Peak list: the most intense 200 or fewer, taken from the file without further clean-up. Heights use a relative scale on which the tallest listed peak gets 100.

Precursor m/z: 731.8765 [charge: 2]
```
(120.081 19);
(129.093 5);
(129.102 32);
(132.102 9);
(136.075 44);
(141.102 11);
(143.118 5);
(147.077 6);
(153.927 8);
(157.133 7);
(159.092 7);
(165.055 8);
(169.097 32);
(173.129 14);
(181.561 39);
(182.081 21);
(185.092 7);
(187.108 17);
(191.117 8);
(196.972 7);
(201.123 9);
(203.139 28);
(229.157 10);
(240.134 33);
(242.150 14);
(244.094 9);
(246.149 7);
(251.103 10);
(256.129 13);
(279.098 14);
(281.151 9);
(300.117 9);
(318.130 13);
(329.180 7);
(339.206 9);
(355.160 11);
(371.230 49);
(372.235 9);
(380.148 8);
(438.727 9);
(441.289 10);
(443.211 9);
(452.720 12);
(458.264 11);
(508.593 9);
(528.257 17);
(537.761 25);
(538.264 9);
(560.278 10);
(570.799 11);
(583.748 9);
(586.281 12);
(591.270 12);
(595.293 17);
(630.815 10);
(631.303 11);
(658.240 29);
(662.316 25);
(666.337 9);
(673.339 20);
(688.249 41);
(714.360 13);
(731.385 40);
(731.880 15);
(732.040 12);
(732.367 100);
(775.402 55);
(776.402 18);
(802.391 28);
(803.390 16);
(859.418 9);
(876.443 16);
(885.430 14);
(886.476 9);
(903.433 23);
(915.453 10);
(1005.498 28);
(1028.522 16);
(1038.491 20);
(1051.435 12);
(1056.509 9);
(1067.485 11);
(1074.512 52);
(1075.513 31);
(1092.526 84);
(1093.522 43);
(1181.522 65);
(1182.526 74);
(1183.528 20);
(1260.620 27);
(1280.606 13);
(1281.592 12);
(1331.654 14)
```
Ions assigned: 132.102 y1, 203.139 y2, 240.134 b2-H2O, 256.129 internal SPA, 300.117 internal TES-H2O, 318.130 internal TES, 329.180 b3, 371.230 y4, 372.235 y4 M+1, 438.727 b8 2+, 458.264 y5, 537.761 b10-H2O 2+, 538.264 b10-H2O 2+ M+1, 586.281 b11-H2O 2+, 595.293 b11 2+, 630.815 b12 2+, 662.316 b6, 666.337 b13 2+, 731.880 prec 2+, 775.402 b7, 776.402 b7 M+1, 859.418 b8-NH3, 876.443 b8, 1005.498 b9, 1028.522 b10-CH4SO, 1074.512 b10-H2O, 1075.513 b10-H2O M+1, 1092.526 b10, 1093.522 b10 M+1, 1260.620 b12, 1331.654 b13
Candidate sequences:
#1 KEASM(ox)VITESPAAL - 0.99
Mods: oxidation on M5
Formula: C62H107N15O23S
Monoisotopic mass: 1461.7385 Da
Mass error: -0.0 ppm
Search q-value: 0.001
Organism: Homo sapiens
Measured neutral mass: 1461.738 Da
Order taken from the database: K1-A3, S4-V6

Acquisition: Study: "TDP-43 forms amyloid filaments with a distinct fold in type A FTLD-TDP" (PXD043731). The specimen is from Homo sapiens. Digestion protease: chymotrypsin. The mass spectrometer used was Orbitrap Eclipse, with HCD as the fragmentation method.